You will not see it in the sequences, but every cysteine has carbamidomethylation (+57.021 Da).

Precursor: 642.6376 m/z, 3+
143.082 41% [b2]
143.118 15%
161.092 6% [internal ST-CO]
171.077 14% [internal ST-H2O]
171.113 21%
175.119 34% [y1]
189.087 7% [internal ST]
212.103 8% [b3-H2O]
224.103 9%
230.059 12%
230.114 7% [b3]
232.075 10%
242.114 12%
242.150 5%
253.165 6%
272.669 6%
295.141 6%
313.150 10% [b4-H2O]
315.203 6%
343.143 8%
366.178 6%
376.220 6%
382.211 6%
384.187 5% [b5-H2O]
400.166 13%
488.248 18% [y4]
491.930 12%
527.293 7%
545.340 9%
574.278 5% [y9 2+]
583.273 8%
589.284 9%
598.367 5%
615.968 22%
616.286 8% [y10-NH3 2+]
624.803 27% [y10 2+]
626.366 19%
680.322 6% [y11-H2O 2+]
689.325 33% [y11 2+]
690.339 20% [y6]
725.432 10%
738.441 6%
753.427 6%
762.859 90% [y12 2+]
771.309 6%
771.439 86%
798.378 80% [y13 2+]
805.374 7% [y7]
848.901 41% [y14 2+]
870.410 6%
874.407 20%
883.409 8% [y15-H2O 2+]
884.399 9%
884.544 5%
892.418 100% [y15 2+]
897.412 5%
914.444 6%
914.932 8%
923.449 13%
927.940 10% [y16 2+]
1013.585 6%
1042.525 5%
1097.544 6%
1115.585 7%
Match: AASTAFETWRDTTPSER
Estimated probability: 99%
Next best: none found
Chemical formula: C82H124N24O30
Precursor error: -0.3 ppm
Share of listed intensity explained: 57%
Protein: Aldehyde dehydrogenase (FRAAL6022, Q0RD28)
Position in protein: 50-66
Stretches of unproven order: W9-R10, P14-E16
Another precursor seems to contribute: AVACLPGVAATQK, charge 2, m/z 643.35; its peaks: b2 171.113, b3 242.150, y3 376.220, y8 771.439, y11 1115.585

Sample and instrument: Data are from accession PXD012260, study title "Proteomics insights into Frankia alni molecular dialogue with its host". Source organism: Frankia alni ACN14a. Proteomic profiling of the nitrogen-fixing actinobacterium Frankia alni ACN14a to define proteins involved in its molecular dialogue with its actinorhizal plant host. Protease: trypsin. The spectra were recorded on Q Exactive.